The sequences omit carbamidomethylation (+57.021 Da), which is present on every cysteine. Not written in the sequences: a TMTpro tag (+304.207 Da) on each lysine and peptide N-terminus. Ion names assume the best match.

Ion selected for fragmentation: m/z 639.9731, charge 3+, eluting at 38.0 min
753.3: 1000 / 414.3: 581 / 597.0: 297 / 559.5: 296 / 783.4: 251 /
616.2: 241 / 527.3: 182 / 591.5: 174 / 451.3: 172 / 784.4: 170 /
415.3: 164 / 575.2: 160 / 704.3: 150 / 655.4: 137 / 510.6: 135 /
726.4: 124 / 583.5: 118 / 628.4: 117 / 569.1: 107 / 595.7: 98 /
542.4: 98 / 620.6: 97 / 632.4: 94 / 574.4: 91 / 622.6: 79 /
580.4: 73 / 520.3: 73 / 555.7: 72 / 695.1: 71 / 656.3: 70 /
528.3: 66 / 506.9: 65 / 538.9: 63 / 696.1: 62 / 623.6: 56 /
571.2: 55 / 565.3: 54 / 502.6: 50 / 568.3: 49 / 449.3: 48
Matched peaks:
- y4, 414.3
- y5 +L, 527.3
- y6 +Q, 655.4
- y7 +A, 726.4
- y8 +G, 783.4
- b7++, 568.3
- b8++ +G, 597.0
- b9++ +A, 632.4
- b11++ +QL, 753.3
- b9-H3PO4++, 583.5
- y4 M+1, 415.3
- y5 M+1, 528.3
- y6 M+1, 656.3
Likeliest peptide: S(+79.97)SSCESLGAQLPAAR (25%) or SS(+79.97)SCESLGAQLPAAR (20%) or SSS(+79.97)CESLGAQLPAAR (20%) or SSSCES(+79.97)LGAQLPAAR (20%)
From protein: Phosphatidylinositol-3,5-bisphosphate 3-phosphatase MTMR2 (Mtmr2, Q9Z2D1)
Protein positions: 4-18
Taxon: Mus musculus
Precursor neutral mass: 1916.897 Da

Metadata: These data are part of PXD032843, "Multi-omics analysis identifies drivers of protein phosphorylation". The sample was obtained from Mus musculus. Recorded for this sample: strain: Collaborative Cross strains (mixed in multiplex); material: kidney; treatment: fasted 6 hours; extract: Fe-NTA phosphopeptide enrichment; multiplexed samples: male and female mice of 58 Collaborative Cross strains plus pooled reference. Cleavage enzyme: trypsin. Fragmentation: CID. Fragments were measured at unit resolution, so match them within 0.5 m/z.